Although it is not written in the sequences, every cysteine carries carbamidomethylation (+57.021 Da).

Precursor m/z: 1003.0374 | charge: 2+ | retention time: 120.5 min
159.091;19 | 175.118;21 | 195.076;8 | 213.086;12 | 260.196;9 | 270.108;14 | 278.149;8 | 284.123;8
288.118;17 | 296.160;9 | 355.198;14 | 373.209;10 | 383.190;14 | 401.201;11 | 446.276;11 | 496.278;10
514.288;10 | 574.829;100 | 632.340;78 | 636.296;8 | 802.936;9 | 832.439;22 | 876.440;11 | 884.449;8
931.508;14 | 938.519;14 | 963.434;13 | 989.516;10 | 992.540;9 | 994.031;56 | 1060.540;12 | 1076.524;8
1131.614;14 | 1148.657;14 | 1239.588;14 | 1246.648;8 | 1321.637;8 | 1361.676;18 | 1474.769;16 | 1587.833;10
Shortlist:
#1 ETGLLLDDSLVSLFGNRR [0.90]
Modifications: none; Explained intensity: 73%; Cleavages seen: 7 of 17; Measured neutral mass: 2004.060 Da
Ions assigned:
159.091;19 (n/a) | 175.118;21 (y1) | 195.076;8 (n/a) | 213.086;12 (b2-H2O) | 260.196;9 (n/a) | 270.108;14 (b3-H2O) | 278.149;8 (n/a) | 284.123;8 (n/a)
288.118;17 (b3) | 296.160;9 (n/a) | 355.198;14 (n/a) | 373.209;10 (a4) | 383.190;14 (b4-H2O) | 401.201;11 (b4) | 446.276;11 (n/a) | 496.278;10 (b5-H2O)
514.288;10 (b5) | 574.829;100 (y10++) | 632.340;78 (y11++) | 636.296;8 (n/a) | 802.936;9 (y14++) | 832.439;22 (y7-NH3) | 876.440;11 (n/a) | 884.449;8 (n/a)
931.508;14 (y8-NH3) | 938.519;14 (y17++) | 963.434;13 (n/a) | 989.516;10 (n/a) | 992.540;9 (n/a) | 994.031;56 (precursor-H2O++) | 1060.540;12 (n/a) | 1076.524;8 (n/a)
1131.614;14 (y10-NH3) | 1148.657;14 (y10) | 1239.588;14 (n/a) | 1246.648;8 (y11-NH3) | 1321.637;8 (n/a) | 1361.676;18 (y12-NH3) | 1474.769;16 (y13-NH3) | 1587.833;10 (y14-NH3)
Probably mixed in: KSDLFQEDLYPPTAGPDAALTAEEWLK (3+, m/z 1002.50): y2 260.196, y3 446.276, y7 876.440, b8 963.434, b9 1076.524, b10 1239.588

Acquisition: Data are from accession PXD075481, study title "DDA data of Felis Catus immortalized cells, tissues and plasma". The sample derives from Felis catus. Experimental condition: material: brain tissue; health: healthy. Digestion: trypsin. The measurements used Q Exactive HF as the mass spectrometer and HCD for fragmentation.